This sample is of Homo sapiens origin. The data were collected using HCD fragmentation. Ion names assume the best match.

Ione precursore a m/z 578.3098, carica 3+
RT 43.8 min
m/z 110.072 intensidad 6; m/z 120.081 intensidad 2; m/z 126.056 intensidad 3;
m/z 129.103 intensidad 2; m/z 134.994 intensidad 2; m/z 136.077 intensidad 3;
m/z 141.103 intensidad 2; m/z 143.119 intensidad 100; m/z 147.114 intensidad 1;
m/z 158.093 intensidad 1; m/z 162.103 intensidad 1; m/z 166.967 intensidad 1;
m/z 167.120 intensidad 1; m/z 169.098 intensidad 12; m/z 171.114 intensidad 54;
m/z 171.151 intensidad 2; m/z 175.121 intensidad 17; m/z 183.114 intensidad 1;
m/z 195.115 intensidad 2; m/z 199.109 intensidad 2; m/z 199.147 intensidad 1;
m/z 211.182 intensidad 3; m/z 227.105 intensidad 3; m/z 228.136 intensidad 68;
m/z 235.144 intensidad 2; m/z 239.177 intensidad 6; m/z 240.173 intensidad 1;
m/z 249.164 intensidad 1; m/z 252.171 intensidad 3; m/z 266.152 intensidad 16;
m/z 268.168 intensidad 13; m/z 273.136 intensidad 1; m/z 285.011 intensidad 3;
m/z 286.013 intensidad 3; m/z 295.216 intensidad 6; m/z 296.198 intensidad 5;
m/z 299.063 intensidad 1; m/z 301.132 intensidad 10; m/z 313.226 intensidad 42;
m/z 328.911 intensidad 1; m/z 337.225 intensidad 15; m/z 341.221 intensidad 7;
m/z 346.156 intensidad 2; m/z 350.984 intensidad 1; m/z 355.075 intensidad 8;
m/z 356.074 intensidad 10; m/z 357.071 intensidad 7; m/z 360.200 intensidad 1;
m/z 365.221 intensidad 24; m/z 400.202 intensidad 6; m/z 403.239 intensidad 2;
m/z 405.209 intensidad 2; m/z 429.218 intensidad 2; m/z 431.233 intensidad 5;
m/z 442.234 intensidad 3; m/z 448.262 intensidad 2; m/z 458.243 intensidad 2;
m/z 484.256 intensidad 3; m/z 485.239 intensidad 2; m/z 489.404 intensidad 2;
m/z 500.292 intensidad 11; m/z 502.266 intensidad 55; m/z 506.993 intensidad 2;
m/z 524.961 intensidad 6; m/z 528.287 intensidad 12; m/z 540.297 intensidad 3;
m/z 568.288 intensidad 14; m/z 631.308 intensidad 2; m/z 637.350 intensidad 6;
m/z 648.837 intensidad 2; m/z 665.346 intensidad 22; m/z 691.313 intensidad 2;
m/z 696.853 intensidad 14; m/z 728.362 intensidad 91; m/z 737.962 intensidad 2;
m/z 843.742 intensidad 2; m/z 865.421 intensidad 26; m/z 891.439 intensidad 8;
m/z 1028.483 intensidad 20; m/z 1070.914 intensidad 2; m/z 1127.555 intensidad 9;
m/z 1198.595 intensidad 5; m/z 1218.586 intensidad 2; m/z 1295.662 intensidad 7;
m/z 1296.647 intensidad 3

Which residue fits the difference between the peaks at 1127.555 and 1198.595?
Gap of 71.040 observed, consistent with residue mass 71.037 for alanine (A).

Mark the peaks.
175.121: y1 +R
405.209: y3 +TE
502.266: y4 +P
631.308: y5 +E
728.362: y6 +P
865.421: y7 +H
1028.483: y8 +Y
1127.555: y9 +V
1198.595: y10 +A
696.853: y12 2+ +PP
171.114: b2 +AV
228.136: b3 +G
341.221: b4 +I
158.093: y1-NH3
484.256: y4-H2O
485.239: y4-NH3
143.119: a2
313.226: a4
141.103: PA-CO internal
167.120: PP-CO internal
169.098: PA internal
195.115: PP internal
199.109: PT internal
227.105: PE internal
266.152: PPA internal
268.168: GIP internal
273.136: YH-CO internal
301.132: YH internal
365.221: GIPP internal
400.202: VYH internal
431.233: PAVY internal
528.287: PPAVY internal
568.288: PAVYH internal
665.346: PPAVYH internal
110.072: imm H
136.077: imm Y

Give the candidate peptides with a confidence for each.
AVGIPPAVYHPEPTER
Probability: 0.99

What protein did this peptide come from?
Grainyhead-like protein 1 homolog (GRHL1, Q9NZI5), residues 167 to 182.

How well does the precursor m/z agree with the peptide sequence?
By calculation the m/z is 578.3054, which means an error of +7.6 ppm.